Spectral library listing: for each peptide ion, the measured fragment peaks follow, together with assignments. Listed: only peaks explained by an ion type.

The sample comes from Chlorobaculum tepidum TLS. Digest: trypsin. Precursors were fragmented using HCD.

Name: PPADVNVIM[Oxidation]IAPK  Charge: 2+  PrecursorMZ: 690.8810
226.155 22 y_2-H2O
244.166 100 y_2
266.150 6 b_3
284.124 19 int(PAD)
315.203 22 y_3
381.177 30 b_4
428.287 6 y_4
480.245 13 b_5
511.324 6 y_5-CH4SO
575.322 6 y_5
577.261 7 b_6-NH3
594.288 17 b_6
596.303 8 int(PADVNV)
610.357 11 y_12-CH4SO^2+
642.355 16 y_12^2+
658.883 54 p-CH4SO^2+
665.362 16 a_7
688.407 7 y_6
693.357 55 b_7
778.444 7 a_8
806.441 39 b_8
837.518 8 y_8-CH4SO
889.477 24 b_9-CH4SO
901.518 11 y_8
936.588 6 y_9-CH4SO
953.476 31 b_9
1000.586 7 y_9
1051.611 9 y_10-CH4SO
1066.559 8 b_10
1073.598 9 b_11-CH4SO
1115.611 6 y_10
1122.651 10 y_11-CH4SO
1137.595 11 b_11
1186.646 8 y_11
1219.700 9 y_12-CH4SO
1283.702 7 y_12
P(correct): 99%

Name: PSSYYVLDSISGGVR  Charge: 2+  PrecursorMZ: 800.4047
185.092 35 b_2
254.113 30 b_3-H2O
272.124 33 b_3
407.193 29 a_4
417.177 18 b_4-H2O
435.189 11 b_4
458.234 10 y_5-NH3
675.379 68 y_7
790.405 51 y_8
903.488 100 y_9
1002.556 95 y_10
1165.620 58 y_11
1328.688 24 y_12
1415.720 47 y_13
1502.749 34 y_14
P(correct): 99%

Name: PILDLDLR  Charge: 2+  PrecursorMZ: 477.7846
183.149 100 a_2
199.181 4 int(IL-CO)
201.123 2 int(LD-CO)
211.144 38 b_2
227.175 4 int(IL)
229.118 7 int(LD)
271.177 5 y_2-NH3
288.203 88 y_2
324.229 7 b_3
344.145 4 int(DLD)
386.204 3 y_3-NH3
439.256 5 b_4
457.230 5 int(LDLD)
516.315 20 y_4
631.342 23 y_5
727.402 2 y_6-NH3
744.426 79 y_6
857.509 30 y_7
P(correct): 99%

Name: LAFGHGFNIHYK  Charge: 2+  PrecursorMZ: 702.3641
185.128 64 b_2
310.176 87 y_2
319.140 25 int(GFN)
447.234 53 y_3
508.258 45 y_8^2+
610.303 43 y_10^2+
844.412 49 b_8
878.453 100 y_7
929.500 29 a_9
957.493 100 b_9
1072.530 39 y_9
1094.550 33 b_10
P(correct): 99%

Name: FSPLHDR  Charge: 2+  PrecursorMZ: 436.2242
183.149 42 int(PL-CO)
185.092 7 int(SP)
207.112 61 a_2
211.144 12 int(PL)
235.108 12 b_2
251.150 11 int(LH)
253.093 12 int(HD)
270.648 15 y_4^2+
290.146 17 y_2
319.175 62 y_5^2+
362.691 12 y_6^2+
427.205 81 y_3
540.289 65 y_4
620.313 6 y_5-NH3
637.342 100 y_5
724.373 14 y_6
P(correct): 99%